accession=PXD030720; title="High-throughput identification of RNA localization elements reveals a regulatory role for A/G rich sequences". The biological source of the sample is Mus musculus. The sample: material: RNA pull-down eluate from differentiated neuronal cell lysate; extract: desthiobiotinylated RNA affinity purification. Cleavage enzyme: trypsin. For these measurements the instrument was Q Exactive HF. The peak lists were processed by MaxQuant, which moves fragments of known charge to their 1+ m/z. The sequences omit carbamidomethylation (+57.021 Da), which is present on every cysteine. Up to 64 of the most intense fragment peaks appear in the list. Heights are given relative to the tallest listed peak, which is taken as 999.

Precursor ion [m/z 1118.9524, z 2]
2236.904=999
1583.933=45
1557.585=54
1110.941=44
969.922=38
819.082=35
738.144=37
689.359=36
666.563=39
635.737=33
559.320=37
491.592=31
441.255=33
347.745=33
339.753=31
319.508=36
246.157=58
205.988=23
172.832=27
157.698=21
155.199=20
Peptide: GEAEQSEEEGEEEDKAEDAR [toss-up]
Precursor neutral mass: 2235.890 Da
Annotation: 246.157 [y2]; 689.359 [y6]; 2236.904 [parent]